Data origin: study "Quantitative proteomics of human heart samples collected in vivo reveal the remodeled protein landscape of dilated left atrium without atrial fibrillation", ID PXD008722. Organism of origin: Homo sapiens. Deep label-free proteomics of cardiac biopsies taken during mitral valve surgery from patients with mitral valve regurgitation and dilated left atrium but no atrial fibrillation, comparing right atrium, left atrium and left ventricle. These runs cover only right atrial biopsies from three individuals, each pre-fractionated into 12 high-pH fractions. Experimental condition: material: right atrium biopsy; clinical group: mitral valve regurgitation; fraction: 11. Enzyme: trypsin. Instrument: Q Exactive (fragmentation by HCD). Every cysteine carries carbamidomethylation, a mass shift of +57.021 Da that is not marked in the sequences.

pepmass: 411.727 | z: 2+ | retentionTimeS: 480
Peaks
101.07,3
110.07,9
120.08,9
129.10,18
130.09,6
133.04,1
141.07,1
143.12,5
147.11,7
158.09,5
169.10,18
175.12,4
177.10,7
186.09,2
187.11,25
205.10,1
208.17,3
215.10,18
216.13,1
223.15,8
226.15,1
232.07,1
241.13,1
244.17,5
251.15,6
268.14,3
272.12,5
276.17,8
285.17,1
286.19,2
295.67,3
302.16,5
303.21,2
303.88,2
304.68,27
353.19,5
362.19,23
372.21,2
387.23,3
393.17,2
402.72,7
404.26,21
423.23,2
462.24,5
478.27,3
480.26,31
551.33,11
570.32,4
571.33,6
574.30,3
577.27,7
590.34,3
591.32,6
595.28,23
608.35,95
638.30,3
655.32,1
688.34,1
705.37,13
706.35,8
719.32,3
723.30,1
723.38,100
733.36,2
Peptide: VDGFTRK [firm, 99%]
PTMs: none; Calculated monoisotopic mass: 821.4396 Da; Cleavages seen: 6 of 6; Order not shown by the fragments: none
Fragment annotation:
147.11,y1
303.21,y2
404.26,y3
551.33,y4
276.17,y4²⁺
608.35,y5
304.68,y5²⁺
723.38,y6
362.19,y6²⁺
215.10,b2
272.12,b3
129.10,y1-H2O
130.09,y1-NH3
286.19,y2-NH3
387.23,y3-NH3
590.34,y5-H2O
591.32,y5-NH3
295.67,y5-H2O²⁺
705.37,y6-H2O
706.35,y6-NH3
353.19,y6-H2O²⁺
187.11,a2
402.72,prec-H2O²⁺
177.10,GF-CO internal
205.10,GF internal
462.24,GFTR internal
120.08,immonium F